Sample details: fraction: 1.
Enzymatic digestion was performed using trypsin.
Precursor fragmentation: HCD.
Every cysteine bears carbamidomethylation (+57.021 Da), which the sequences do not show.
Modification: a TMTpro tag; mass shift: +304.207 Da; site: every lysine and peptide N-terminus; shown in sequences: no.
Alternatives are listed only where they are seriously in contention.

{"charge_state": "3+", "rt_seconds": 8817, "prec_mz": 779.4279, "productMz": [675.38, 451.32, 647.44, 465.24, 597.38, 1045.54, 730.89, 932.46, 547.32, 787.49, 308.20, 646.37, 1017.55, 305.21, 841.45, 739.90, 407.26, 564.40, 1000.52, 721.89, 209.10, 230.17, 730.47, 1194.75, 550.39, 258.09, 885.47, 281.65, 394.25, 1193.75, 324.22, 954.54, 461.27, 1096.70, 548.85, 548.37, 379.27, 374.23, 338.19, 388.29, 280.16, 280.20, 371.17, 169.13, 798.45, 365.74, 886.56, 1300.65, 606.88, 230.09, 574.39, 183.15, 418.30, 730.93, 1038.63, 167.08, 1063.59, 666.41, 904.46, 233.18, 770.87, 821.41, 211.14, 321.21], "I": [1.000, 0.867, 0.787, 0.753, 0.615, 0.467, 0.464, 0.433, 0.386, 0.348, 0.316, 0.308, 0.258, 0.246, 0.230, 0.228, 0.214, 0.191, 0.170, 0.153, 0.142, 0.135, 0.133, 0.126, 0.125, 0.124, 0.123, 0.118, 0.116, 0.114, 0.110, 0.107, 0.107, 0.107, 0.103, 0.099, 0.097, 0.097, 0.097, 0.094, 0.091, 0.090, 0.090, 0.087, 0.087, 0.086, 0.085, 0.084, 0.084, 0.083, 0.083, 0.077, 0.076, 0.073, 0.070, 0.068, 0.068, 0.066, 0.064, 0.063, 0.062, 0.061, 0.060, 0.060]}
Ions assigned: 451.32 is y1 | 550.39 is y2 | 647.44 is y3 | 324.22 is y3 2+ | 885.47 is y5 | 646.37 is y9 2+ | 465.24 is b1 | 675.38 is b3 | 932.46 is b5 | 1045.54 is b6 | 730.47 is y4-H3PO4 | 365.74 is y4-H3PO4 2+ | 787.49 is y5-H3PO4 | 394.25 is y5-H3PO4 2+ | 886.56 is y6-H3PO4 | 1096.70 is y8-H3PO4 | 548.85 is y8-H3PO4 2+ | 1193.75 is y9-H3PO4 | 597.38 is y9-H3PO4 2+ | 904.46 is a5 | 1017.55 is a6 | 183.15 is int PL-CO | 211.14 is int PL | 230.09 is int PC-CO | 258.09 is int PC | 308.20 is int PLP | 371.17 is int LPC | 407.26 is int PPLV | 305.21 is whole tag | 1194.75 is y9-H3PO4 13C
Best hit: CPLPCIPPLVGT[Phospho]PVK
Confidence: confident
Elemental formula: C91[13C]14H177N20[15N]4O28PS2
Calculated mass: 2335.2694 Da
Precursor mass error: -3.2 ppm
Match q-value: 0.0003
Measured neutral mass: 2335.262 Da